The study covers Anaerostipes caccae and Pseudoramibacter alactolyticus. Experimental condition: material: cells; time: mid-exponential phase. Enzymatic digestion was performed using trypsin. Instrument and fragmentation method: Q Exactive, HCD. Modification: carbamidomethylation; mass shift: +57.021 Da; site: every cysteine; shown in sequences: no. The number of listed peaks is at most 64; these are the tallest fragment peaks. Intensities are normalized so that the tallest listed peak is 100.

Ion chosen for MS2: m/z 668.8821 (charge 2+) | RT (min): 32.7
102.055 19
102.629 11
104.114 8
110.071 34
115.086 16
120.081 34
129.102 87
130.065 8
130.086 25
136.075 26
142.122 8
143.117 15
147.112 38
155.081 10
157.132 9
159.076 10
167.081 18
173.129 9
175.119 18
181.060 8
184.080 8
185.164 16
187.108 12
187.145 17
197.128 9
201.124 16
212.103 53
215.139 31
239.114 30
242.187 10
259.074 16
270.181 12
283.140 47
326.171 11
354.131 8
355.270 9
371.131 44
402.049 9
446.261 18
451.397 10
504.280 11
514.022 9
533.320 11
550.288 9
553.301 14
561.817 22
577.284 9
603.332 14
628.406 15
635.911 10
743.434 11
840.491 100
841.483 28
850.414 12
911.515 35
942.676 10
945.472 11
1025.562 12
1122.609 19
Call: LTPNAPDIVAVAR
Est. probability: 99%
Next best: none in contention
Modified residues: none; Chemical formula: C59H101N17O18; Explained intensity: 30%; Bond coverage: 7 of 12; Protein: Dihydroorotate dehydrogenase (pyrD, E6MJT2); Protein's organism: Pseudoramibacter alactolyticus
Peak annotations: 175.119: y1+, 628.406: y6+, 743.434: y7+, 840.491: y8+, 911.515: y9+, 1025.562: y10+, 1122.609: y11+, 561.817: y11++, 215.139: b2+, 504.280: y10-H2O++, 553.301: y11-NH3++, 603.332: y12-H2O++, 197.128: b2-H2O+, 577.284: b6-NH3+, 187.145: a2+, 270.181: int. VAV